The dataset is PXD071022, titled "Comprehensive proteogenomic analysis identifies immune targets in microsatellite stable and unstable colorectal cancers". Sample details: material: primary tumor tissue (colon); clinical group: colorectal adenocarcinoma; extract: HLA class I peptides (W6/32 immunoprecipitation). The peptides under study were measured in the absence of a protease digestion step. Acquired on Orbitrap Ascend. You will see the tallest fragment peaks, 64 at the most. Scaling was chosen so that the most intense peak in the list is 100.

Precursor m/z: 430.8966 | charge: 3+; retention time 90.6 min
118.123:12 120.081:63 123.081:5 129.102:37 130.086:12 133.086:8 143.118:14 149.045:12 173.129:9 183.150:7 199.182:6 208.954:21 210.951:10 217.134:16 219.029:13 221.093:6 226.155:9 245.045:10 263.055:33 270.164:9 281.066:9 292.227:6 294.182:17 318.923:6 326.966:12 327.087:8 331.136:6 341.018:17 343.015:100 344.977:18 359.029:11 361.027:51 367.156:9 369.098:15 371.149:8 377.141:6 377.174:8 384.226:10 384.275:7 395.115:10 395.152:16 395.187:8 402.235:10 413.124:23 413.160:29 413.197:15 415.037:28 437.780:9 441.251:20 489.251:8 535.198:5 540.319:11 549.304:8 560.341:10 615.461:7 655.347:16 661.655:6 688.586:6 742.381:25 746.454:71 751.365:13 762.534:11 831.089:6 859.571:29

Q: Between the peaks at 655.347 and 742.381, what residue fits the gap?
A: For a gap of 87.034, the match is serine (S), with residue mass 87.032.

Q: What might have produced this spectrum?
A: KSVSFSDVFFK
Confidence: 99%

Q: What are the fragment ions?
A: 120.08 -> imm(F), 129.10 -> y1-H2O, 742.38 -> y6, 441.25 -> y3, 294.18 -> y2, 655.35 -> y5, 751.37 -> b7, 130.09 -> y1-NH3, 540.32 -> y4, 384.23 -> b4-H2O, 402.24 -> b4, 549.30 -> b5

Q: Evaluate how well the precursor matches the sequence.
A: Referenced to the computed m/z of 430.8958, the error is +1.8 ppm.

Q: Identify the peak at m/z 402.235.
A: The ion observed at m/z 402.235 is b4. It represents the first 4 residues (KSVS), charge 1+.